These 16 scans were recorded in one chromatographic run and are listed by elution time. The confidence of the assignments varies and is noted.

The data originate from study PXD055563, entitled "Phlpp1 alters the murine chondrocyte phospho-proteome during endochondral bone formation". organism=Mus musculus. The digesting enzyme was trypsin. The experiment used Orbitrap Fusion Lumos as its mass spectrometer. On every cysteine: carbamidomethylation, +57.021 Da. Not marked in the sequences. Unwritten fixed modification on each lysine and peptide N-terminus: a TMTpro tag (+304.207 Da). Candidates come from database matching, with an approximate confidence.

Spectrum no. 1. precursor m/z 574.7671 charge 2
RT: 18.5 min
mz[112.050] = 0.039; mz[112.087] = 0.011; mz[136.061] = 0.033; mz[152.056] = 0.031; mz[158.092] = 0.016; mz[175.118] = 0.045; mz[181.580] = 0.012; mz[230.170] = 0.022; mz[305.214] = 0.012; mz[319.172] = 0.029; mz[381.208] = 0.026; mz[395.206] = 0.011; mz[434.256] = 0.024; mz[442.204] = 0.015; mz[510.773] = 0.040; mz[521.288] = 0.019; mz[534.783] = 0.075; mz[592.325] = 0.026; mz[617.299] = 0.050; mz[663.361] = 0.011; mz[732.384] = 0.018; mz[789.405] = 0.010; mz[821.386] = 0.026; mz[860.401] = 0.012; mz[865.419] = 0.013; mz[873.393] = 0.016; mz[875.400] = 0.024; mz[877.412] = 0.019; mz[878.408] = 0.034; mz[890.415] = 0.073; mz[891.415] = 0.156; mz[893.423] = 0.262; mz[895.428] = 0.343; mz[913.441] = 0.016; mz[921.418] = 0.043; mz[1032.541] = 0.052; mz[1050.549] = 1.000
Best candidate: ESAAS[Phospho]GSR
Confidence: 90%
Modified residues: phosphorylation on S5 | Formula: C36[13C]7H75N12[15N]2O20P | Intensity explained: 10%
Fragment assignments: 175.118 y1, 319.172 y3, 434.256 b1, 521.288 b2, 592.325 b3, 663.361 b4, 158.092 y1-NH3, 617.299 y7-H3PO4, 732.384 b5-H3PO4, 789.405 b6-H3PO4, 112.087 R-NH3 immonium, 305.214 whole tag

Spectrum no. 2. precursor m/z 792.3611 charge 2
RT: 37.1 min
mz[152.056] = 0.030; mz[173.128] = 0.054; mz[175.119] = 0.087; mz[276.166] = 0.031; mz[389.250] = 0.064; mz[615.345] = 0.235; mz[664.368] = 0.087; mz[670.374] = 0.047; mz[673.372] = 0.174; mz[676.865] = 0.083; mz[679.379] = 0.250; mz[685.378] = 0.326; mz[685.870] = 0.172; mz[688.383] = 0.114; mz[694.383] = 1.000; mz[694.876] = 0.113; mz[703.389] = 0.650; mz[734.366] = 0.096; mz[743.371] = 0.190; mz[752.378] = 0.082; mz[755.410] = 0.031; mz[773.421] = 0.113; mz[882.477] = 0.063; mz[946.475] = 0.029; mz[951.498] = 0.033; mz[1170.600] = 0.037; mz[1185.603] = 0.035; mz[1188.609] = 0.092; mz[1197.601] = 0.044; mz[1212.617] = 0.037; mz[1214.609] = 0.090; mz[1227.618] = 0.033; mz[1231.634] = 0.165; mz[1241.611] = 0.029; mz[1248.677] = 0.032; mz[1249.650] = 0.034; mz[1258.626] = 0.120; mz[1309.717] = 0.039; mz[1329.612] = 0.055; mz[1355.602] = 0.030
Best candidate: S[Phospho]SRSS[Phospho]PELTR
Confidence: 35%
Lower-ranked matches: SS[Phospho]RSS[Phospho]PELTR (20%); SSRS[Phospho]S[Phospho]PELTR (20%); S[Phospho]S[Phospho]RSSPELTR (5%); anything else (20%)
Fragment assignments (best match): 175.119 y1, 276.166 y2, 389.250 y3, 615.345 y5, 743.371 precursor-H3PO4 2+

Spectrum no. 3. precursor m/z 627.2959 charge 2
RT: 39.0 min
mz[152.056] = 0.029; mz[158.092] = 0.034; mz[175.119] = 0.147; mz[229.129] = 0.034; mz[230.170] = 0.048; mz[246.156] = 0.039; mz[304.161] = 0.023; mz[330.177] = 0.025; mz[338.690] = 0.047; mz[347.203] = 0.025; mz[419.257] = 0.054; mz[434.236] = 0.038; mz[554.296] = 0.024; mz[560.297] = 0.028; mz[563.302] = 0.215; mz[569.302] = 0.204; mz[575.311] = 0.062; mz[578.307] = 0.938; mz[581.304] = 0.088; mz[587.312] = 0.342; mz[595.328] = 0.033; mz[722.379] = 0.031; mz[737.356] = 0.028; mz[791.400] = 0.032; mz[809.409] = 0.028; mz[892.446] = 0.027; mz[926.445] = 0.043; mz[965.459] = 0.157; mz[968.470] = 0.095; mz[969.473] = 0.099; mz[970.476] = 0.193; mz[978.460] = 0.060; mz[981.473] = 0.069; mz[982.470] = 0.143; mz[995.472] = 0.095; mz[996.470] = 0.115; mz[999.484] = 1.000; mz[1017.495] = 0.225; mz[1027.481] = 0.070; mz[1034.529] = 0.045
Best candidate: NSS[Phospho]FSTAR
Confidence: 65%
Lower-ranked matches: NS[Phospho]SFSTAR (30%)
Fragment assignments (best match): 175.119 y1, 246.156 y2, 347.203 y3, 434.236 y4, 581.304 y5, 419.257 b1, 158.092 y1-NH3, 229.129 y2-NH3, 330.177 y3-NH3, 737.356 y7-H3PO4, 575.311 b3-H3PO4, 722.379 b4-H3PO4, 809.409 b5-H3PO4, 578.307 precursor-H3PO4 2+

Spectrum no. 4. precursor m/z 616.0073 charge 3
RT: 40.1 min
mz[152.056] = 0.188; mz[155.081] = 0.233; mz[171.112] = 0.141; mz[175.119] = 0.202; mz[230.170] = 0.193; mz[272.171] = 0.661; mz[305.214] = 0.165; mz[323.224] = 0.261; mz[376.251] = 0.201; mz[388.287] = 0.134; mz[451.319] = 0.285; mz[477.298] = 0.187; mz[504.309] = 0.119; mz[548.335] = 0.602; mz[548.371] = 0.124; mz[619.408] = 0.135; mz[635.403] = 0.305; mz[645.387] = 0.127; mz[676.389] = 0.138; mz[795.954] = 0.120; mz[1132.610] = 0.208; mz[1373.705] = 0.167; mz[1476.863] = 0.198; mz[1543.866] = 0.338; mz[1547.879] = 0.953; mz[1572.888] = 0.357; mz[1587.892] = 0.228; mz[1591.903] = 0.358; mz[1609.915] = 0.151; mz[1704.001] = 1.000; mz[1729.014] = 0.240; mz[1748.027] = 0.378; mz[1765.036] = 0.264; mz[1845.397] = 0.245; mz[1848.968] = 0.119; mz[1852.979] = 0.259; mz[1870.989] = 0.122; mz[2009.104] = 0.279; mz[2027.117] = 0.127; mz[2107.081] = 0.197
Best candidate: AQTAPTKTS[Phospho]PR
Confidence: 90%
Modified residues: phosphorylation on S9 | Formula: C64[13C]14H135N18[15N]4O26P | Intensity explained: 17%
Fragment assignments: 175.119 y1, 272.171 y2, 376.251 b1, 504.309 b2, 676.389 b4, 645.387 b7-NH3 2+, 1476.863 b9-H3PO4, 305.214 whole tag

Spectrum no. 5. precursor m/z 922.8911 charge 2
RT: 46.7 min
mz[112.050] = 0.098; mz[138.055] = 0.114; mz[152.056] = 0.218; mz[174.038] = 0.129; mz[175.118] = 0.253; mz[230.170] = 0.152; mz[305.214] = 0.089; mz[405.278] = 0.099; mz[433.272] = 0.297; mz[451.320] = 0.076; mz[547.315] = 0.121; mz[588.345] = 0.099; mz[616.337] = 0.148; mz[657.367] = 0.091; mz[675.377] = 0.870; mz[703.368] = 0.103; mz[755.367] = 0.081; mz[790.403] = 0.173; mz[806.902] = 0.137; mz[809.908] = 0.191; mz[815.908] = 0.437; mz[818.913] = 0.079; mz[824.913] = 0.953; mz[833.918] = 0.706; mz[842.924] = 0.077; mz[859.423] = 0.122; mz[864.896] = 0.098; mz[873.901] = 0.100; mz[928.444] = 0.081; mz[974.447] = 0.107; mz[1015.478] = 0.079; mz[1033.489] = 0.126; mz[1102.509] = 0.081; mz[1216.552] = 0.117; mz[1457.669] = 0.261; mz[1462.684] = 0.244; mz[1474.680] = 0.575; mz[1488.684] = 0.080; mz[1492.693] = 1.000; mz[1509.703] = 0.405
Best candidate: QNS[Phospho]SSS[Phospho]DSGGSIVR
Confidence: 90%
Lower-ranked matches: QNS[Phospho]SS[Phospho]SDSGGSIVR (5%)
Modified residues: phosphorylation on S3 and phosphorylation on S6 | Formula: C60[13C]7H116N20[15N]2O34P2 | Intensity explained: 29%
Fragment assignments (best match): 175.118 y1, 588.345 y6, 675.377 y7, 790.403 y8, 433.272 b1, 547.315 b2, 657.367 y7-H2O, 859.423 y9-H3PO4, 1033.489 y11-H3PO4, 616.337 b3-H3PO4, 703.368 b4-H3PO4, 405.278 a1, 873.901 precursor-H3PO4 2+, 305.214 whole tag

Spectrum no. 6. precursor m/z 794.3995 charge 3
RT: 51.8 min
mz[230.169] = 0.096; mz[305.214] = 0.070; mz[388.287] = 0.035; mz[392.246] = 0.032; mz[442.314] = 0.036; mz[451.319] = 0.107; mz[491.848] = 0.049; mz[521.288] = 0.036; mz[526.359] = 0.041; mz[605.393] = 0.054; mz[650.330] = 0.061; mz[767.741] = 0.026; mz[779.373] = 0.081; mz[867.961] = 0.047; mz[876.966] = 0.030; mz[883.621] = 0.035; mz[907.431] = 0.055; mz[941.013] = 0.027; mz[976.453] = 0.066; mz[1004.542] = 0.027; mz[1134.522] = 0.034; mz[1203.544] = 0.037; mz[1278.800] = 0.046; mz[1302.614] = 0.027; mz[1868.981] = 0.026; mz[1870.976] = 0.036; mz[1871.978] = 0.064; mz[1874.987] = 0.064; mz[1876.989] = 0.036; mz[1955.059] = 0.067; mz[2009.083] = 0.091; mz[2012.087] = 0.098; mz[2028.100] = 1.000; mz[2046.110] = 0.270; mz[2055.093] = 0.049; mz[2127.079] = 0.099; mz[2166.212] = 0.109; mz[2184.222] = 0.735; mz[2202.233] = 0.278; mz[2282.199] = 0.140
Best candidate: SEEEQS[Phospho]SAS[Phospho]VKK
Confidence: 90%
Modified residues: phosphorylation on S6 and phosphorylation on S9 | Formula: C76[13C]21H166N18[15N]6O39P2 | Intensity explained: 18%
Fragment assignments: 451.319 y1, 883.621 y2, 442.314 y2 2+, 491.848 y3 2+, 392.246 b1, 521.288 b2, 650.330 b3, 779.373 b4, 907.431 b5, 526.359 y4-H3PO4 2+, 605.393 y6-H3PO4 2+, 976.453 b6-H3PO4, 1134.522 b8-H3PO4, 305.214 whole tag

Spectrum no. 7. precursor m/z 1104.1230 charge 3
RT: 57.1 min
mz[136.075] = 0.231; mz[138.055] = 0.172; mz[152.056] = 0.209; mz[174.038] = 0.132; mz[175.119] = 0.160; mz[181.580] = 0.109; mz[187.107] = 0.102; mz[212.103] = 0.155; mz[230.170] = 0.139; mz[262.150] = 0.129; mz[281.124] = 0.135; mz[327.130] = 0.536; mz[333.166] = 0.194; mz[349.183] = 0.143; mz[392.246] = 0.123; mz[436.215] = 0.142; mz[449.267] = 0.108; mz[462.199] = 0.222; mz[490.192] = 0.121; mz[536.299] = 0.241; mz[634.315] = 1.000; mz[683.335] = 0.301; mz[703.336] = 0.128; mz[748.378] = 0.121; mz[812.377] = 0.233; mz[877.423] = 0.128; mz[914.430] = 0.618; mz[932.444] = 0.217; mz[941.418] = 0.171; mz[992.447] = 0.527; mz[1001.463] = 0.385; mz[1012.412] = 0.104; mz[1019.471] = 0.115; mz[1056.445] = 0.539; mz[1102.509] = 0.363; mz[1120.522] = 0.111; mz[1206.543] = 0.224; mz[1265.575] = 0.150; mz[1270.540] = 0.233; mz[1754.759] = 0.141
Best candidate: SGSM[Oxidation]EEDVDTSPGGDYYTSPNS[Phospho]PTSSSR
Confidence: 99%
Modified residues: oxidation on M4 and phosphorylation on S22 | Formula: C125[13C]7H202N33[15N]2O60PS | Intensity explained: 80%
Fragment assignments: 175.119 y1, 262.150 y2, 349.183 y3, 436.215 y4, 634.315 y6, 1012.412 y9, 392.246 b1, 449.267 b2, 536.299 b3, 683.335 b4, 812.377 b5, 941.418 b6, 1056.445 b7, 1270.540 b9, 703.336 y7-H3PO4, 914.430 y9-H3PO4, 1001.463 y10-H3PO4, 1102.509 y11-H3PO4, 1265.575 y12-H3PO4, 1754.759 y17-H3PO4, 748.378 b5-CH4SO, 877.423 b6-CH4SO, 992.447 b7-CH4SO, 1206.543 b9-CH4SO, 212.103 int. PN, 327.130 int. PGGD, 490.192 int. PGGDY, 136.075 Y immonium

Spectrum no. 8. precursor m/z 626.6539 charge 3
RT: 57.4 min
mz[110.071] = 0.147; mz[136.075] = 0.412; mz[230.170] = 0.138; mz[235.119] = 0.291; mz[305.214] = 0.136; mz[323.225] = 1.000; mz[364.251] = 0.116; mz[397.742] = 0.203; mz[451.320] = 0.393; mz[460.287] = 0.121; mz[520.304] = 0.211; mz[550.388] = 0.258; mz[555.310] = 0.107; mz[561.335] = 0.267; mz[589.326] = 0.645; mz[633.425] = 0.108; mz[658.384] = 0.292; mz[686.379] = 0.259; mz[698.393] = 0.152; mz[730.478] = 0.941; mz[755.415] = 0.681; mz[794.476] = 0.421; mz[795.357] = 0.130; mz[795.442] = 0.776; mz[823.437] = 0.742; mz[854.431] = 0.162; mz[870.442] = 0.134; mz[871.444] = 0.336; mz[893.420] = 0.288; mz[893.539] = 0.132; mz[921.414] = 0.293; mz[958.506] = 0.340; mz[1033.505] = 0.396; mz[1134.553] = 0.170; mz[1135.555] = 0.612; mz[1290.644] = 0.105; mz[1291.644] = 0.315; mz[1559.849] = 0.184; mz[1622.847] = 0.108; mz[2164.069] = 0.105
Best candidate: SQS[Phospho]PHYPM[Oxidation]VK
Confidence: 99%
Modified residues: phosphorylation on S3 and oxidation on M8 | Formula: C68[13C]14H131N16[15N]4O25PS | Intensity explained: 45%
Fragment assignments: 451.320 y1, 550.388 y2, 794.476 y4, 397.742 y4 2+, 520.304 b2, 921.414 b5, 633.425 y3-CH4SO, 730.478 y4-CH4SO, 893.539 y5-CH4SO, 589.326 b3-H3PO4, 686.379 b4-H3PO4, 823.437 b5-H3PO4, 364.251 a1, 893.420 a5, 110.071 H immonium, 136.075 Y immonium, 305.214 whole tag

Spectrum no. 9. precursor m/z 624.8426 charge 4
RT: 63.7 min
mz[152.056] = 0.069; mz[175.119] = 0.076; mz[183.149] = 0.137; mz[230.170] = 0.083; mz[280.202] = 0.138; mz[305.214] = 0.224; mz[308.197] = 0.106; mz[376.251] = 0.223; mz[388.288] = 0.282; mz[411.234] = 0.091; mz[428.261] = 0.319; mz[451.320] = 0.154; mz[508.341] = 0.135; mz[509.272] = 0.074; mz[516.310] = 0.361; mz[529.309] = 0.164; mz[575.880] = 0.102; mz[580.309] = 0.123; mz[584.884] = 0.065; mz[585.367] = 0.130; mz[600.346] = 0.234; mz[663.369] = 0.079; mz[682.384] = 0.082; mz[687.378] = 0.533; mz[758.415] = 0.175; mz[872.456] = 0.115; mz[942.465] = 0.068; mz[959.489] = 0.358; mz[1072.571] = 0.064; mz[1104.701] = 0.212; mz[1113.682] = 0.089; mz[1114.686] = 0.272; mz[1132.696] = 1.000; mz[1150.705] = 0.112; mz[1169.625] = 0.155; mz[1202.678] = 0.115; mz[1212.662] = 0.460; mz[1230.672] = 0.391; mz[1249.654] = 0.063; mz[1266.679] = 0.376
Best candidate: AAS[Phospho]PSKPPISNASATPVGR
Confidence: 99%
Modified residues: phosphorylation on S3 | Formula: C93[13C]14H181N26[15N]4O35P | Intensity explained: 73%
Fragment assignments: 175.119 y1, 428.261 y4, 529.309 y5, 600.346 y6, 687.378 y7, 758.415 y8, 872.456 y9, 959.489 y10, 1072.571 y11, 1169.625 y12, 1266.679 y13, 376.251 b1, 1230.672 b6, 411.234 y4-NH3, 942.465 y10-NH3, 1249.654 y13-NH3, 516.310 b3-H3PO4, 1132.696 b6-H3PO4, 1212.662 b6-H2O, 1202.678 a6, 308.197 int. PPI, 509.272 int. PPISN, 580.309 int. PPISNA, 305.214 whole tag

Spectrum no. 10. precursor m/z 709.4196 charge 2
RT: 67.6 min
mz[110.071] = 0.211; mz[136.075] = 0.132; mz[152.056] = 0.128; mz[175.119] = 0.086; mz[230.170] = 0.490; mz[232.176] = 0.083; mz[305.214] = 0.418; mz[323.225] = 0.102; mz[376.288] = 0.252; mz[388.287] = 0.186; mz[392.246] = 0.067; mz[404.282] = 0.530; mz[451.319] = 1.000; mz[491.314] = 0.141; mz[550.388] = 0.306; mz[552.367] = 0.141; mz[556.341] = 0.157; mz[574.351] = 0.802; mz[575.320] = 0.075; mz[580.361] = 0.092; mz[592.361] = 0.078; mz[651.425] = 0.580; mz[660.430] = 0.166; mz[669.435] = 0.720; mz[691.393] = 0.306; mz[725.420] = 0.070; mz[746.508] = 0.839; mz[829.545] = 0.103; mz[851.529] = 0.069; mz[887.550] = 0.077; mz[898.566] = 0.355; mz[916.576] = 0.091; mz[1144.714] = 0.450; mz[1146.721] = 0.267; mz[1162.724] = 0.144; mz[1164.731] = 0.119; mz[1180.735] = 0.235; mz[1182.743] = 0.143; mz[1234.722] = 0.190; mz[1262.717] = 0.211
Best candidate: VST[Phospho]PVVK
Confidence: 98%
Modified residues: phosphorylation on T3 | Formula: C49[13C]14H111N10[15N]4O19P | Intensity explained: 44%
Fragment assignments: 451.319 y1, 550.388 y2, 746.508 y4, 404.282 b1, 491.314 b2, 829.545 y5-H3PO4, 916.576 y6-H3PO4, 574.351 b3-H3PO4, 376.288 a1, 660.430 precursor-H3PO4 2+, 305.214 whole tag

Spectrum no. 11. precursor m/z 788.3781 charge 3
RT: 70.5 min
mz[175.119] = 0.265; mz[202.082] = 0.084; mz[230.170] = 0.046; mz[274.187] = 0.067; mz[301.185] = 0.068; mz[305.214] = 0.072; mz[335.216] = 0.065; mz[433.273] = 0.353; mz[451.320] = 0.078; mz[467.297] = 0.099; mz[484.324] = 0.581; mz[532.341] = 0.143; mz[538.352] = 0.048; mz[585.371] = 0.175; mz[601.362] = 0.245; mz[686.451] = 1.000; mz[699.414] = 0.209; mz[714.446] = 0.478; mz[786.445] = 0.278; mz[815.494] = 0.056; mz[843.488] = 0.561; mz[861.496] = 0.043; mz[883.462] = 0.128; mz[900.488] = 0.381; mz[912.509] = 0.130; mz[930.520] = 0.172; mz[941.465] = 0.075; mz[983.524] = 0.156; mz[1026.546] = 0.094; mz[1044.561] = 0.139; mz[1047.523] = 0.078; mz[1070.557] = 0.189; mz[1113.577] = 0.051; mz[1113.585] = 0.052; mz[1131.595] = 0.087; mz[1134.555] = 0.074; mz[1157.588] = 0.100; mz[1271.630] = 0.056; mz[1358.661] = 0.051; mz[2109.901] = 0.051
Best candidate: QVS[Phospho]LESNSSM[Oxidation]NSNTPLVR
Confidence: 99%
Modified residues: phosphorylation on S3 and oxidation on M10 | Formula: C87[13C]7H161N26[15N]2O38PS | Intensity explained: 75%
Fragment assignments: 175.119 y1, 274.187 y2, 484.324 y4, 585.371 y5, 699.414 y6, 786.445 y7, 900.488 y8, 1047.523 y9, 1134.555 y10, 433.273 b1, 532.341 b2, 941.465 b5, 467.297 y4-NH3, 883.462 y8-NH3, 983.524 y9-CH4SO, 1070.557 y10-CH4SO, 1157.588 y11-CH4SO, 1271.630 y12-CH4SO, 1358.661 y13-CH4SO, 601.362 b3-H3PO4, 714.446 b4-H3PO4, 843.488 b5-H3PO4, 930.520 b6-H3PO4, 1044.561 b7-H3PO4, 1131.595 b8-H3PO4, 202.082 int. SN, 305.214 whole tag

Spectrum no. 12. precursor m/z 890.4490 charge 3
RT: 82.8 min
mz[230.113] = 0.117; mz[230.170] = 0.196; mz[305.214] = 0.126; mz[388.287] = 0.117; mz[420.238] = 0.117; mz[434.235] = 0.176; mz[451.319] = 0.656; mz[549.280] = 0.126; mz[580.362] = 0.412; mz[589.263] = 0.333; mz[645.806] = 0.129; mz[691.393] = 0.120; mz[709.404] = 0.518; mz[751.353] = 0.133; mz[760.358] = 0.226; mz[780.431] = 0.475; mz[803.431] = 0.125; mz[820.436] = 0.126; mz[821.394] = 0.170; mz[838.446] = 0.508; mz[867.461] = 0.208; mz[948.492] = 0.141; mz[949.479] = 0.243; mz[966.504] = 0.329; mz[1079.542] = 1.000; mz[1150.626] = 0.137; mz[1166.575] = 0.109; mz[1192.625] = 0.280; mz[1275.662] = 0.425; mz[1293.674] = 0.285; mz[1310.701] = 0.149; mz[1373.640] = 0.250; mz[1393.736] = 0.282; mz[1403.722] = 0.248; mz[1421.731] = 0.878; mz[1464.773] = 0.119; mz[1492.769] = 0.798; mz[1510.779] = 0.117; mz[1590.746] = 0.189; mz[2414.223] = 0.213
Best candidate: RSYSS[Phospho]PDITQALQEEEK
Confidence: 70%
Lower-ranked matches: RSYS[Phospho]SPDITQALQEEEK (20%); RS[Phospho]YSSPDITQALQEEEK (5%)
Fragment assignments (best match): 451.319 y1, 580.362 y2, 709.404 y3, 838.446 y4, 966.504 y5, 1150.626 y7, 589.263 b7 2+, 645.806 b8 2+, 760.358 b10 2+, 1590.746 b11, 691.393 y3-H2O, 820.436 y4-H2O, 948.492 y5-H2O, 949.479 y5-NH3, 780.431 b4-H2O, 867.461 b5-H3PO4, 434.235 b5-H3PO4 2+, 1079.542 b7-H3PO4, 1192.625 b8-H3PO4, 1293.674 b9-H3PO4, 1373.640 b9-H2O, 1421.731 b10-H3PO4, 751.353 b10-H2O 2+, 1492.769 b11-H3PO4, 803.431 b12-H3PO4 2+, 230.113 int. TQ, 305.214 whole tag

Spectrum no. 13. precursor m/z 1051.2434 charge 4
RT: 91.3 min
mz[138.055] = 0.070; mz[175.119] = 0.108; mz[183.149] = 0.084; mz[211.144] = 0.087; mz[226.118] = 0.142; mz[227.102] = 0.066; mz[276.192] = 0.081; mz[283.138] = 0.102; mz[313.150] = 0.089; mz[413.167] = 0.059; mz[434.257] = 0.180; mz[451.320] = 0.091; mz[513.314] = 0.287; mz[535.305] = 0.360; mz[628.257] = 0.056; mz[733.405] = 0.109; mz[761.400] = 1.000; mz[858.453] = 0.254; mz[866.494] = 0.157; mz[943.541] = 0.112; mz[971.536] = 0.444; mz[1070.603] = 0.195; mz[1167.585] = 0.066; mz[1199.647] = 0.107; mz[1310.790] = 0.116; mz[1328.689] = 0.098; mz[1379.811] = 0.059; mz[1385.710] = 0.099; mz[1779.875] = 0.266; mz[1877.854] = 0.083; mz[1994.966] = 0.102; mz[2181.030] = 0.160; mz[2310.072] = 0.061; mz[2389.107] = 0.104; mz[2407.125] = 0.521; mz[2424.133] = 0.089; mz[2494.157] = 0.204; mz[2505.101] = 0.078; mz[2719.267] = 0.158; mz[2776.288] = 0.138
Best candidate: ETPEPLVEEGPQSPEGESQPWLTDDADQRS[Phospho]PLQR
Confidence: 99%
Modified residues: phosphorylation on S30 | Formula: C170[13C]7H275N46[15N]2O68P | Intensity explained: 91%
Fragment assignments: 175.119 y1, 513.314 y4, 1877.854 y15, 2505.101 y21, 434.257 b1, 535.305 b2, 761.400 b4, 858.453 b5, 971.536 b6, 1070.603 b7, 1199.647 b8, 1328.689 b9, 1385.710 b10, 866.494 y7-H3PO4, 1167.585 y10-H3PO4, 1779.875 y15-H3PO4, 1994.966 y17-H3PO4, 2181.030 y19-H3PO4, 2310.072 y20-H3PO4, 2407.125 y21-H3PO4, 2494.157 y22-H3PO4, 2719.267 y24-H3PO4, 2776.288 y25-H3PO4, 733.405 a4, 943.541 a6, 183.149 int. PL-CO, 211.144 int. PL, 226.118 int. PQ, 227.102 int. PE, 283.138 int. GPQ, 313.150 int. PQS, 413.167 int. EEGP, 628.257 int. PEGESQ

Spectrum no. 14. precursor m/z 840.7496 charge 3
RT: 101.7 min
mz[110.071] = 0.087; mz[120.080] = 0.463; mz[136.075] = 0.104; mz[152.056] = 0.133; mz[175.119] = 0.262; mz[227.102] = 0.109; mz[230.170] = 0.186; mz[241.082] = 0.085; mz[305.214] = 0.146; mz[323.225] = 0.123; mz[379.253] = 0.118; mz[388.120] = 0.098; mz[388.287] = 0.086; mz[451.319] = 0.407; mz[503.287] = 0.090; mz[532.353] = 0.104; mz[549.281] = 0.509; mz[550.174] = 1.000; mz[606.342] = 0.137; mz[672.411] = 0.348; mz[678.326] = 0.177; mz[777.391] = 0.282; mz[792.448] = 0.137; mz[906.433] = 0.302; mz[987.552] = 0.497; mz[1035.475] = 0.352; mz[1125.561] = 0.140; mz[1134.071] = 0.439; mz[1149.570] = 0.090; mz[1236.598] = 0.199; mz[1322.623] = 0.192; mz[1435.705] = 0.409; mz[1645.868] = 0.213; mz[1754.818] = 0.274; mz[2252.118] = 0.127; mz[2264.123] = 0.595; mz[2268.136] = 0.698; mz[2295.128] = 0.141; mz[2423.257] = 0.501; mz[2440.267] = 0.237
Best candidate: ARAS[Phospho]LSDLSSLEEVEGMSVR
Confidence: 55%
Lower-ranked matches: ARASLS[Phospho]DLSSLEEVEGMSVR (45%)
Fragment assignments (best match): 175.119 y1, 549.281 y5, 678.326 y6, 777.391 y7, 906.433 y8, 1035.475 y9, 1322.623 y12, 1435.705 y13, 532.353 b2, 672.411 b4-H3PO4, 987.552 b7-H3PO4, 1645.868 b13-H3PO4, 305.214 whole tag

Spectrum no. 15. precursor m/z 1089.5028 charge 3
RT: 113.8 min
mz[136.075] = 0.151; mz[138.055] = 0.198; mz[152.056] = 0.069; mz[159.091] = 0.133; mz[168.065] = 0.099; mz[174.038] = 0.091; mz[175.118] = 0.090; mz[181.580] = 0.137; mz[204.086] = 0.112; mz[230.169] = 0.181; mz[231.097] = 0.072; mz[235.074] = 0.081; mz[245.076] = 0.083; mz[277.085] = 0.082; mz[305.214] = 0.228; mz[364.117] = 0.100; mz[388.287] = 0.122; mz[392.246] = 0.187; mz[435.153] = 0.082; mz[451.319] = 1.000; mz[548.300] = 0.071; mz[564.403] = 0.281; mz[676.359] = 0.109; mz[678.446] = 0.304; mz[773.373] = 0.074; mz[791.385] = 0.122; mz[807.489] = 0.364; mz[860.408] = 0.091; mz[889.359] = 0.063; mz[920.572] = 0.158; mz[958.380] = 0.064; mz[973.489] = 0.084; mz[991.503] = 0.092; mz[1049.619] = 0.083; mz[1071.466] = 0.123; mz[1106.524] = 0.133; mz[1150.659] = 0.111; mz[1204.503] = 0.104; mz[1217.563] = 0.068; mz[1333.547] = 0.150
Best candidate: SSS[Phospho]QDSLDESM[Oxidation]EAYWTELENIK
Confidence: 55%
Lower-ranked matches: SS[Phospho]SQDSLDESM[Oxidation]EAYWTELENIK (40%)
Fragment assignments (best match): 451.319 y1, 564.403 y2, 678.446 y3, 807.489 y4, 920.572 y5, 1049.619 y6, 1150.659 y7, 392.246 b1, 889.359 b5, 1204.503 b8, 1333.547 b9, 548.300 b3-H3PO4, 676.359 b4-H3PO4, 791.385 b5-H3PO4, 958.380 b6-H2O, 991.503 b7-H3PO4, 1071.466 b7-H2O, 1106.524 b8-H3PO4, 231.097 int. TE, 235.074 int. SM[Oxidation], 245.076 int. DE, 277.085 int. M[Oxidation]E, 364.117 int. ESM[Oxidation], 435.153 int. SM[Oxidation]EA, 136.075 Y immonium, 159.091 W immonium, 305.214 whole tag

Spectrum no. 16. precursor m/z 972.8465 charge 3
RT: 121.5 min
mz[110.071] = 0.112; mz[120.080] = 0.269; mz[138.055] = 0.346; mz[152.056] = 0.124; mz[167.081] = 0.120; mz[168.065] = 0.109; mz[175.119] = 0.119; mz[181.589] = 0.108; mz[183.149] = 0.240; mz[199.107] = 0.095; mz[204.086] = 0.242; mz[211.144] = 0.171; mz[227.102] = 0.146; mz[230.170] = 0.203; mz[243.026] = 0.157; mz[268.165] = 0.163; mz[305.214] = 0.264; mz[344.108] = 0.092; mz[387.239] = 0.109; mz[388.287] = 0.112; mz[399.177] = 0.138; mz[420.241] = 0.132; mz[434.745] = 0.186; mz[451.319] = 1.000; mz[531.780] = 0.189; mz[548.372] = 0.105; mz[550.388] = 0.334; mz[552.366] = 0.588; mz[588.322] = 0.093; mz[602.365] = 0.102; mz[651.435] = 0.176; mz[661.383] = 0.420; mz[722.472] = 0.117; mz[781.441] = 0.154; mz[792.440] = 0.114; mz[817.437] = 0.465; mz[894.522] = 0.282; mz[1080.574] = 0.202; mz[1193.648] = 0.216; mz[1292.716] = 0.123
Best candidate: DLQSS[Phospho]PPSLPLGFLGEGDAVTK
Confidence: 70%
Lower-ranked matches: DLQS[Phospho]SPPSLPLGFLGEGDAVTK (10%); anything else (20%)
Fragment assignments (best match): 451.319 y1, 552.366 y2, 651.435 y3, 722.472 y4, 894.522 y6, 1080.574 y8, 420.241 b1, 661.383 b3, 817.437 b5-H3PO4, 183.149 int. LP-CO, 211.144 int. LP, 268.165 int. PLG, 120.080 F immonium, 305.214 whole tag